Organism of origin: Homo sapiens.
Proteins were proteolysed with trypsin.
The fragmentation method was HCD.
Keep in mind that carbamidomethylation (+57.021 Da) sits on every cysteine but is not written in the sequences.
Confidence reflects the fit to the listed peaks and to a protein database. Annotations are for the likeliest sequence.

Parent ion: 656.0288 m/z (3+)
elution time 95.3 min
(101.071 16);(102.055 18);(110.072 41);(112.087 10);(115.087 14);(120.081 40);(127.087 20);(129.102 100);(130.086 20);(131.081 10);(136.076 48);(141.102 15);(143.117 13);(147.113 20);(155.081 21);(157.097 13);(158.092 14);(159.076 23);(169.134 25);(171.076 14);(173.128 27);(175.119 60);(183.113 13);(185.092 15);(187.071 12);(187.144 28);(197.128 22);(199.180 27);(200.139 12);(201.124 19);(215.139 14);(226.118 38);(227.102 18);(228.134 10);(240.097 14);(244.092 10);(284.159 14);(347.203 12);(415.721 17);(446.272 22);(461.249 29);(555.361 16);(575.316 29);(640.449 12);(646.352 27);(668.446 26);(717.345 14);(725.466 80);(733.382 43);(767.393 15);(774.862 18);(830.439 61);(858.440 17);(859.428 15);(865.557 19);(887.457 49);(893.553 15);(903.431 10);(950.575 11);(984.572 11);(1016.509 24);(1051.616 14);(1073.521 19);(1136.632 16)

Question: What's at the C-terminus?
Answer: The residue is arginine (R).

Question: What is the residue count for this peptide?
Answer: It contains 20 residues.

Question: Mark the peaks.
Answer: 175.119 -> y1 +R; 347.203 -> y3 +TA; 446.272 -> y4 +V; 575.316 -> y5 +E; 646.352 -> y6 +A; 733.382 -> y7 +S; 830.439 -> y8 +P; 415.721 -> y8²⁺; 887.457 -> y9 +G; 1016.509 -> y10 +E; 1073.521 -> y11 +G; 555.361 -> b5; 668.446 -> b6 +L; 725.466 -> b7 +G; 893.553 -> b9 +PA; 950.575 -> b10 +G; 1136.632 -> b12 +EG; 158.092 -> y1-NH3; 120.081 -> b2-NH3²⁺; 640.449 -> a6; 865.557 -> a9; 226.118 -> internal-GPA; 244.092 -> internal-GEG; 102.055 -> imm E; 112.087 -> imm R-NH3

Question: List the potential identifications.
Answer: VRLSVLGPAGEGPSAEVTAR [0.99]

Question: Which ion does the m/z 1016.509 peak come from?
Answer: Ion: y10. m/z: 1016.509. Corresponds to the last 10 residues (EGPSAEVTAR), charge 1+.

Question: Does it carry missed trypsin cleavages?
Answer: The enzyme failed to cut after R2, giving a count of 1.

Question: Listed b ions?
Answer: b5, b6, b7, b9, b10 and b12.

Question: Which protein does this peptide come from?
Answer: Collagen alpha-1(VII) chain (COL7A1, Q02388), residues 932 to 951.